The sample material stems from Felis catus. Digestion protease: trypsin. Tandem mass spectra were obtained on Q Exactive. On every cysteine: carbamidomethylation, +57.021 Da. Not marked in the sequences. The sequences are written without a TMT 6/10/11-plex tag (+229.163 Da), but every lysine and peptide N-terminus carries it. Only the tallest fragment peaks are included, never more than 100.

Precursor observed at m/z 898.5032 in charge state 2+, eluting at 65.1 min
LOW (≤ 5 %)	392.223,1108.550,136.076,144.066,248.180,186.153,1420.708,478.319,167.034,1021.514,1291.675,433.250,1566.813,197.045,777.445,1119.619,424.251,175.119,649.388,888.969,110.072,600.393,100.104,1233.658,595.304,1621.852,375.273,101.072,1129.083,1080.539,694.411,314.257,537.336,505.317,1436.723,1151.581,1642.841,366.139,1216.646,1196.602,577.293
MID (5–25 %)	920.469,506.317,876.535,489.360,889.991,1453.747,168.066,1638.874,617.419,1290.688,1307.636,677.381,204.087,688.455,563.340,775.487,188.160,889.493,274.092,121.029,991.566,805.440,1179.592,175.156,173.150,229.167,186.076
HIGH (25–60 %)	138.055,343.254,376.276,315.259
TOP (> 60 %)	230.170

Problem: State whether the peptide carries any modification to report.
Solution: Nope.

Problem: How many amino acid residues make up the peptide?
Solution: 12 residues in total.

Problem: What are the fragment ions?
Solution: y1 (376.276), y2 (489.360), y3 (617.419), y4 (688.455), y5 (775.487), y6 (876.535), y7 (991.566), y8 (1119.619), y9 (1233.658), y10 (1290.688), y11 (1453.747), b1 (343.254), b2 (506.317), b3 (563.340), b4 (677.381), b5 (805.440), b6 (920.469), b7 (1021.514), b8 (1108.550), b9 (1179.592), b10 (1307.636), y3-NH3 (600.393), y9-NH3 (1216.646), y11-NH3 (1436.723), a1 (315.259), a2 (478.319), a4 (649.388), a5 (777.445), prec-H2O++ (889.493), prec-NH3++ (889.991), immonium Q (101.072), immonium Y (136.076), cleaved tag (230.170)

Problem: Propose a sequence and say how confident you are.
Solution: {"IYGNQDTSAQLK": "almost certain"}